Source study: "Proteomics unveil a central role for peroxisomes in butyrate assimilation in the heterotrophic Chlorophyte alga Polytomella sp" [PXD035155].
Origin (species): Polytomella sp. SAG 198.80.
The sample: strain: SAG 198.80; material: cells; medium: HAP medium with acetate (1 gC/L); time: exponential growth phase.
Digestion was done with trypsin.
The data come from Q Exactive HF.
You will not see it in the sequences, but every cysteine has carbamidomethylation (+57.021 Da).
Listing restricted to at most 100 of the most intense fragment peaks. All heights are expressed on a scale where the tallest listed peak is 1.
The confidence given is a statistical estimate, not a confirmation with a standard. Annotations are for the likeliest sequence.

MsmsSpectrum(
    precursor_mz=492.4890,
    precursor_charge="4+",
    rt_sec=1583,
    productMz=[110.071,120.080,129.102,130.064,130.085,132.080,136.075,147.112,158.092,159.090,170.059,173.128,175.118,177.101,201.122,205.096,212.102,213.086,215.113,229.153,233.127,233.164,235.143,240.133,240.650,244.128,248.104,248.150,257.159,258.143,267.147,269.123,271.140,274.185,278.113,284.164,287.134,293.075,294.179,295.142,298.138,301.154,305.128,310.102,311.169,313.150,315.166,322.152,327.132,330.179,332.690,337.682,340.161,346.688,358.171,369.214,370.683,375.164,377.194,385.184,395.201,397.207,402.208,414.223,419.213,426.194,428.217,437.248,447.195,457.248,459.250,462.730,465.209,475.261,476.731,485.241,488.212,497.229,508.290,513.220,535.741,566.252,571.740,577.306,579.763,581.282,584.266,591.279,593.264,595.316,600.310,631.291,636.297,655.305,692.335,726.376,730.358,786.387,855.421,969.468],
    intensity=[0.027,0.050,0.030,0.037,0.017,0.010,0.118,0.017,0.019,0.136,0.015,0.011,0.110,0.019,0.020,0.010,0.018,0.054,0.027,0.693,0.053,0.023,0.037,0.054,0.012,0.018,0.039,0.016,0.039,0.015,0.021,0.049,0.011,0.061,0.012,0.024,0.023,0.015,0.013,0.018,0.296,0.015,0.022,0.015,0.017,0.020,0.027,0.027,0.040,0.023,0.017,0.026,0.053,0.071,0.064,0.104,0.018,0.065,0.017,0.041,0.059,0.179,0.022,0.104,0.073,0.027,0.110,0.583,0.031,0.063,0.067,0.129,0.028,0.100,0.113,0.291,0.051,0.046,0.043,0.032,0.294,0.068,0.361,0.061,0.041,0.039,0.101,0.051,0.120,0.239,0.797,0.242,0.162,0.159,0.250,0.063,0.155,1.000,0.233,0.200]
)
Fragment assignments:
175.118	y1 +R
274.185	y2 +V
437.248	y3 +Y
600.310	y4 +Y
786.387	y5 +W
395.201	b3 +HKE
508.290	b4 +L
595.316	b5 +S
346.688	b6++ +P
428.217	b7++ +Y
969.468	b8 +N
485.241	b8++
591.279	b10++ +PD
158.092	y1-NH3
257.159	y2-NH3
385.184	y5-NH3++
248.150	b2-H2O
377.194	b3-H2O
577.306	b5-H2O
337.682	b6-H2O++
419.213	b7-H2O++
476.731	b8-NH3++
173.128	internal-LS-CO
201.122	internal-LS
212.102	internal-NP
213.086	internal-PD
240.133	internal-KE-H2O
258.143	internal-KE
278.113	internal-YN
327.132	internal-YY
375.164	internal-PYN
110.071	imm. H
136.075	imm. Y
159.090	imm. W
Top candidate: HKELSPYNPDWYYVR - 99%
Mods: none; Formula: C93H127N23O25; Precursor error: -5.3 ppm; Intensity explained: 47%; Precursor neutral mass: 1965.927 Da